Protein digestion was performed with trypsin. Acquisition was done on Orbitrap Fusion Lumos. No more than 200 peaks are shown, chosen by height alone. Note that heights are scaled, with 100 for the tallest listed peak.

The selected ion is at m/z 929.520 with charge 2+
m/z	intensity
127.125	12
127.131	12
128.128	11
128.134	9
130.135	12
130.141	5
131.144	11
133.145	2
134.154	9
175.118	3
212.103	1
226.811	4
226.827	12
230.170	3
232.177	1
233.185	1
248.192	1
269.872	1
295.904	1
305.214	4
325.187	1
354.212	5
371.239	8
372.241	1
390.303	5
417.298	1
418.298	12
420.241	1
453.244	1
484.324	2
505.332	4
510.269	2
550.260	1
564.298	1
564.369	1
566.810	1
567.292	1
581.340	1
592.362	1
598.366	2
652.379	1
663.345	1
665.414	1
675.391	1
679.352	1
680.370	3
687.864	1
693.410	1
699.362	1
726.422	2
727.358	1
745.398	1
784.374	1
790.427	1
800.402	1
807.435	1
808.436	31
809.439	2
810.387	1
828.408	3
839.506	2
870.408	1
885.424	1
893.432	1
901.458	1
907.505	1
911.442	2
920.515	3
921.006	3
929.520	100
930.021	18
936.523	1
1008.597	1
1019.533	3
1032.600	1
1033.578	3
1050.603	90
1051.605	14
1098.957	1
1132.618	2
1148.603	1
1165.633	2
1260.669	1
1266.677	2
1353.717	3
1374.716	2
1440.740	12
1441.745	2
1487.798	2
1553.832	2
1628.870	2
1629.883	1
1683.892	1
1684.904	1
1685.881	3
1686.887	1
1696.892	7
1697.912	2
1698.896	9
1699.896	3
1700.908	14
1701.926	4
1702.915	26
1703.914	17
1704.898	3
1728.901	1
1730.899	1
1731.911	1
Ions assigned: 175.12 is y1 +R | 371.24 is y3 +PV | 484.32 is y4 +I | 598.37 is y5 +N | 726.42 is y6 +Q | 839.51 is y7 +L | 1050.60 is y9 +PN | 1165.63 is y10 +D | 1266.68 is y11 +T | 1353.72 is y12 +S | 1440.74 is y13 +S | 418.30 is b1 +(tmtpro)-L | 505.33 is b2 +S | 592.36 is b3 +S | 693.41 is b4 +T | 808.44 is b5 +D | 1019.53 is b7 +PN | 1132.62 is b8 +L | 1260.67 is b9 +Q | 1374.72 is b10 +N | 1487.80 is b11 +I | 354.21 is y3-NH3 | 581.34 is y5-NH3 | 936.52 is y8-NH3 | 1033.58 is y9-NH3 | 1148.60 is y10-NH3 | 675.39 is b4-H2O | 790.43 is b5-H2O | 390.30 is a1 | 564.37 is a3 | 665.41 is a4 | 920.52 is precursor-H2O++ | 929.52 is precursor++ | 212.10 is int(PN) | 325.19 is int(PNL) | 453.24 is int(PNLQ) | 680.37 is int(PNLQNI) | 305.21 is tag ion | 127.13 is tag reporter | 127.13 is tag reporter | 128.13 is tag reporter | 128.13 is tag reporter | 130.14 is tag reporter | 130.14 is tag reporter | 131.14 is tag reporter | 133.15 is tag reporter | 134.15 is tag reporter | 372.24 is y3 13C | 809.44 is b5 13C | 930.02 is precursor++ 13C | 1051.61 is y9 13C | 1441.75 is y13 13C
Interpretation: (tmtpro)-LSSTDPNLQNIPVR [very strong, 99%]
Mods: a TMTpro tag on the N-terminus; Molecular formula: C74[13C]7H137N21[15N]2O26; Intensity explained: 74%; Neutral mass: 1857.025 Da